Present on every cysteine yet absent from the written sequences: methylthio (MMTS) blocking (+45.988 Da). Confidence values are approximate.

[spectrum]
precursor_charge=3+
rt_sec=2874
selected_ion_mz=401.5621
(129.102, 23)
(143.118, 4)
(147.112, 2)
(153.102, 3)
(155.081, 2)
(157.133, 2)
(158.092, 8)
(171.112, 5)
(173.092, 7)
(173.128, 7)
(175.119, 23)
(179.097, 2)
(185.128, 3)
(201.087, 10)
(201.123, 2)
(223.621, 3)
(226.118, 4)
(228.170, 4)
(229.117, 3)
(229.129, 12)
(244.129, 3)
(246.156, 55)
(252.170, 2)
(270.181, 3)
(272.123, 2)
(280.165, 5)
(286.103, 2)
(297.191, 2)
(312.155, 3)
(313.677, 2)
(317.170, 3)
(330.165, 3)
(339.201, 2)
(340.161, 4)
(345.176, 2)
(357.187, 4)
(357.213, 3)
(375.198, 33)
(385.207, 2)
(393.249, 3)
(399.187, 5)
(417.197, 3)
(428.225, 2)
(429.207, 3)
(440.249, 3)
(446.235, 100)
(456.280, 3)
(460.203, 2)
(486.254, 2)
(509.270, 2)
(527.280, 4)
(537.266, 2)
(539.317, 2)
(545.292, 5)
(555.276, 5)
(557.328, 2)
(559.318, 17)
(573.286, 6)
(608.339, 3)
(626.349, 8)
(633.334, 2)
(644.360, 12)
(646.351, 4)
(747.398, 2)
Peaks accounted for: 175.119 -> y1 +R; 246.156 -> y2 +A; 375.198 -> y3 +E; 446.235 -> y4 +A; 223.621 -> y4(2+); 559.318 -> y5 +I; 280.165 -> y5(2+); 646.351 -> y6 +S; 747.398 -> y7 +T; 228.170 -> b2 +VK; 456.280 -> b4 +LD; 557.328 -> b5 +T; 644.360 -> b6 +S; 158.092 -> y1-NH3; 229.129 -> y2-NH3; 357.187 -> y3-H2O; 179.097 -> y3-H2O(2+); 428.225 -> y4-H2O; 429.207 -> y4-NH3; 539.317 -> b5-H2O; 626.349 -> b6-H2O; 313.677 -> b6-H2O(2+); 157.133 -> internal IA-CO; 173.092 -> internal AE-CO; 173.128 -> internal SI-CO; 185.128 -> internal IA; 201.087 -> internal AE; 201.123 -> internal SI; 229.117 -> internal LD; 272.123 -> internal AEA; 312.155 -> internal LDT-H2O; 330.165 -> internal LDT; 357.213 -> internal KLD; 385.207 -> internal IAEA; 417.197 -> internal LDTS
Candidate: VKLDTSIAEAR, 98%
Modified residues: none | Elemental formula: C51H91N15O18 | Error: -1.8 ppm | Intensity explained: 76% | Backbone bonds with an ion: 8 of 10 | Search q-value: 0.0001 | Neutral mass: 1201.664 Da | Order not fixed by the main ion series: V1-K2, L3-D4

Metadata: Origin (species): Marchantia polymorpha. Enzymatic digestion was performed using trypsin. Acquisition details: instrument Orbitrap Exploris 480, fragmentation HCD.